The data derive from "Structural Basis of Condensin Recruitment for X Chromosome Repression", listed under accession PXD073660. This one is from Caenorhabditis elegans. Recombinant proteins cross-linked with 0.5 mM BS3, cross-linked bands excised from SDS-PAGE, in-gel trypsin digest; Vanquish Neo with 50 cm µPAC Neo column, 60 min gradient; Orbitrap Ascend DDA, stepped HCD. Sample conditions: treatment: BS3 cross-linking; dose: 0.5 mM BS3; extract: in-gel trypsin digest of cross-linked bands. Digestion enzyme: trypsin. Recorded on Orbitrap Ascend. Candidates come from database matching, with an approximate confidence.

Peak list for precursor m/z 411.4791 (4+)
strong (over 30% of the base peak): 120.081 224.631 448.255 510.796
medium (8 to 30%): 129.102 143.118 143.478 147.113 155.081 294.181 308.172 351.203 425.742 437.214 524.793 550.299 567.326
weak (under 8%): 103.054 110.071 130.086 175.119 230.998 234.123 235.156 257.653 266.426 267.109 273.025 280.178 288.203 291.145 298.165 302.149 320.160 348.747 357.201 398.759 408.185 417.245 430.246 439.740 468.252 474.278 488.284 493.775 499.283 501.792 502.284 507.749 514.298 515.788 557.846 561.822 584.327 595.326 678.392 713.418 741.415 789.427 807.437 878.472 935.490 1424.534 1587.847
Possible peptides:
1) [+57.0215]-LHELKEAGLFPGFK (confidence 60%)
2) LH[+57.0215]ELKEAGLFPGFK (confidence 15%)
Ions assigned (top candidate):
m/z 110.071: imm H
m/z 120.081: imm F
m/z 129.102: y1-H2O
m/z 130.086: y1-NH3
m/z 143.118: a1
m/z 147.113: y1
m/z 155.081: int PG
m/z 224.631: y4^2
m/z 267.109: int HE
m/z 280.178: a2
m/z 294.181: y2
m/z 298.165: y5^2
m/z 302.149: int FPG
m/z 308.172: b2
m/z 351.203: y3
m/z 430.246: y4-H2O
m/z 437.214: b3
m/z 439.740: b7^2
m/z 448.255: y4
m/z 468.252: b8^2
m/z 515.788: b9-H2O^2
m/z 524.793: b9^2
m/z 550.299: b4
m/z 595.326: y5
m/z 678.392: b5
m/z 789.427: b6-H2O
m/z 807.437: b6
m/z 878.472: b7
m/z 935.490: b8